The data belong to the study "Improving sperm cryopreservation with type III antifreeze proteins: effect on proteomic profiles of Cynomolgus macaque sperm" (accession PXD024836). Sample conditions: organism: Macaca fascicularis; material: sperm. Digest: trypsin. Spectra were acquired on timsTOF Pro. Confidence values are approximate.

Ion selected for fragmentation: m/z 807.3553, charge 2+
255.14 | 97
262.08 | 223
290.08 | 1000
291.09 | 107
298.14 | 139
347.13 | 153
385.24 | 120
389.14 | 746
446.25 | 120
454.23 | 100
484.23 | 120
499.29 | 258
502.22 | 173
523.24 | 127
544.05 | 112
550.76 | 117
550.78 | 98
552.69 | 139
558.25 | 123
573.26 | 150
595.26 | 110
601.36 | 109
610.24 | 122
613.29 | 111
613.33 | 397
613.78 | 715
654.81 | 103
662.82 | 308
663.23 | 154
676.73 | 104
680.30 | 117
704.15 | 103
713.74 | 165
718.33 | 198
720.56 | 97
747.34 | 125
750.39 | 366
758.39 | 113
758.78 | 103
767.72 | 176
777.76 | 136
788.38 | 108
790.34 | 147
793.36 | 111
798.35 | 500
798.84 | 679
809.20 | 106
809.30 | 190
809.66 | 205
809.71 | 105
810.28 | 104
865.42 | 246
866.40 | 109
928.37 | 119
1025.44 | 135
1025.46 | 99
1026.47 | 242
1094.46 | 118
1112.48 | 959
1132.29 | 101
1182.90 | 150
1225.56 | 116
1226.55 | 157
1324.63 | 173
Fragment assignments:
499.29,y(5)
613.33,y(6) +N
750.39,y(7) +H
865.42,y(8) +D
1025.46,y(9) +C[Carbamidomethyl]
1112.48,y(10) +S
1225.56,y(11) +L
613.29,y(11) 2+
1324.63,y(12) +V
662.82,y(12) 2+
290.08,b(2) +C[Carbamidomethyl]E
389.14,b(3) +V
502.22,b(4) +L
255.14,y(2)-NH3
1094.46,y(10)-H2O
718.33,y(13)-H2O 2+
262.08,a(2)
798.35,p-H2O 2+
798.84,p-NH3 2+
Candidate peptides: {"C[Carbamidomethyl]EVLSC[Carbamidomethyl]DHNGGLPR": "99%"}
PTMs: carbamidomethylation on C1 and carbamidomethylation on C6 | Molecular formula: C64H104N22O23S2 | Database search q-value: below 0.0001 | Measured neutral mass: 1612.696 Da | Cleavage: one end was not made by the enzyme